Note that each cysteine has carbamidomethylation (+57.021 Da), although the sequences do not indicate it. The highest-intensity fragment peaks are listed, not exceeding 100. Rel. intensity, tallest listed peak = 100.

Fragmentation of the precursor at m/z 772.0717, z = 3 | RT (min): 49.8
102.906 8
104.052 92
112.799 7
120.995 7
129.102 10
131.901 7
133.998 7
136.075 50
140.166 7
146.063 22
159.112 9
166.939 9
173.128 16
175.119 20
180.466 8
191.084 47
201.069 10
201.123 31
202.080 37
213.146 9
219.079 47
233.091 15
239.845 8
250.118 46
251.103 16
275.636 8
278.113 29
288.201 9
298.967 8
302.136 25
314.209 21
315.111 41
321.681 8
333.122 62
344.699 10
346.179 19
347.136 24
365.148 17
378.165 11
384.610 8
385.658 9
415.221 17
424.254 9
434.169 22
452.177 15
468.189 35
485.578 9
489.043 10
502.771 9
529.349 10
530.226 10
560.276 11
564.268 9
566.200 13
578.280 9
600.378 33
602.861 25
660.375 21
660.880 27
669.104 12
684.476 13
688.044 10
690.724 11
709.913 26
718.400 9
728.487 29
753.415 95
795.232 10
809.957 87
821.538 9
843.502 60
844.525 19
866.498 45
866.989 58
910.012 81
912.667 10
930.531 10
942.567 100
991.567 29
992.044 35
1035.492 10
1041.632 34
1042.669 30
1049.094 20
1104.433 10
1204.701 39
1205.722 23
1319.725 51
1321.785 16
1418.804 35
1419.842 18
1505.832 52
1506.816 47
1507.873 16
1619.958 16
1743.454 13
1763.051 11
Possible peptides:
  MSNYSLLSVDYVVDKAQLLR [0.99]
Mods: none
Precursor error: -4.6 ppm
Matched intensity: 65%
Taxon: Homo sapiens
Neutral mass: 2313.193 Da
Identified fragments:
942.567,y8
753.415,y13(2+)
104.052,imm(M)
809.957,y14(2+)
910.012,y16(2+)
333.122,b3
843.502,y7
1505.832,y13
1319.725,y11
136.075,imm(Y)
191.084,a2
219.079,b2
250.118,int(NY-CO)
866.498,y15(2+)
315.111,b3-H2O
1204.701,y10
202.080,int(SN)
1418.804,y12
1041.632,y9
600.378,y5
201.123,int(SL)
728.487,y6
278.113,int(NY)
991.567,y17(2+)
660.880,y11(2+) isotope
709.913,y12(2+)
602.861,y10(2+)
302.136,int(SVD)
314.209,int(SLL)
660.375,y11(2+)
175.119,y1
251.103,int(YS)
173.128,int(SL-CO)
452.177,int(SNYS)
233.091,int(YS-H2O)
566.200,b5-NH3
378.165,int(VDY)
529.349,y4
201.069,b2-H2O
288.201,y2

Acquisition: Organism(s): Homo sapiens. Digest: trypsin. The data were collected using HCD fragmentation.